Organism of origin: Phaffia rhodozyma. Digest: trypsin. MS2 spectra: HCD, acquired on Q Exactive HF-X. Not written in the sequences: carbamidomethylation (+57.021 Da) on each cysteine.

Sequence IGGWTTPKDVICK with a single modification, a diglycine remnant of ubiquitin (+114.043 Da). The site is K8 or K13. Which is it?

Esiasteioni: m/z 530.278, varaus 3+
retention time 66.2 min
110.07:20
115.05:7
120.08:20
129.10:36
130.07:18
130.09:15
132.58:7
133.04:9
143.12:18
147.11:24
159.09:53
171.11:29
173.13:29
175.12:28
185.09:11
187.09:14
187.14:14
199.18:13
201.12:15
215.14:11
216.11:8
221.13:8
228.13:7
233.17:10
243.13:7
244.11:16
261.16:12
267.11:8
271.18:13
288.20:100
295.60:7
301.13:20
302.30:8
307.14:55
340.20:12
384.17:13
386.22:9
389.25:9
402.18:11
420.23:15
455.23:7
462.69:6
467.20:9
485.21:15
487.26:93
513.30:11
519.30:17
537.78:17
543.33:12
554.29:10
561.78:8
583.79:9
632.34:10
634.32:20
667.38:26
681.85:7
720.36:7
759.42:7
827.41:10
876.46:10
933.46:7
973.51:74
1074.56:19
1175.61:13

The modification is assigned to K8: IGGWTTPK(gg)DVICK. When tested against y1 at 147.11, y2 at 307.14 and y5 at 634.32, the placement at K8 holds and the placement at K13 does not.

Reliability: near certain, 99%
Marked peaks:
ion	m/z
int(GG)	115.05
y1-H2O	129.10
y1-NH3	130.09
imm(C(cam))	133.04
a2	143.12
y1	147.11
imm(W)	159.09
b2	171.11
int(GW-CO)	216.11
b3	228.13
int(GW)	244.11
int(GGW)	301.13
y2	307.14
int(PK(gg))	340.20
int(GGWT)	402.18
y3	420.23
int(PK(gg)D)	455.23
y7^2	487.26
y4	519.30
y8^2	537.78
int(PK(gg)DV)	554.29
y5	634.32
int(PK(gg)DVI)	667.38
int(PK(gg)DVIC)	827.41
y6	876.46
y7	973.51
y8	1074.56
y9	1175.61